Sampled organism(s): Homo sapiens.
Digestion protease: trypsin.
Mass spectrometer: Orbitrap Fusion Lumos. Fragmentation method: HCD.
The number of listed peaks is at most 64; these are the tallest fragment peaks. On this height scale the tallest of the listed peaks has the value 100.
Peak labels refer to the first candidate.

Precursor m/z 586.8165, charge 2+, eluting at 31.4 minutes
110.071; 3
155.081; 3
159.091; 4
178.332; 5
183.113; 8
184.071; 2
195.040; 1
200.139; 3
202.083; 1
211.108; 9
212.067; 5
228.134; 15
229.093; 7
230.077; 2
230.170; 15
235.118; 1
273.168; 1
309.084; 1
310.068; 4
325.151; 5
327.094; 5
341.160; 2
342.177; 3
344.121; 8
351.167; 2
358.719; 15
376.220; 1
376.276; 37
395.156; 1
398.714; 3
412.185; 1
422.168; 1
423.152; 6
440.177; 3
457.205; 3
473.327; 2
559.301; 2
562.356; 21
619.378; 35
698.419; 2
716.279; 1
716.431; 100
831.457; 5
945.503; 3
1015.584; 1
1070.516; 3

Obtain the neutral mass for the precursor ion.
That works out to 1171.618 Da: (m/z − 1.00728) × 2.

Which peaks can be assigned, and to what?
y1 = 376.276, y2 = 562.356, y3 = 619.378, y4 = 716.431, y4(2+) = 358.719, y5 = 831.457, y6 = 945.503, b2 = 228.134, b3 = 342.177, b4 = 457.205, y4-18 = 698.419, b2-17 = 211.108, b3-17 = 325.151, b4-17 = 440.177, a2 = 200.139, internal-PG = 155.081, internal-ND-28 = 202.083, internal-NN = 229.093, internal-ND = 230.077, internal-PGW = 341.160, internal-NND = 344.121, imm. W = 159.091, cleaved tag = 230.170

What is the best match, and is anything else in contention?
LNNDPGWK[TMT6plex]
ID confidence: 0.99
Lower-ranked matches: n/a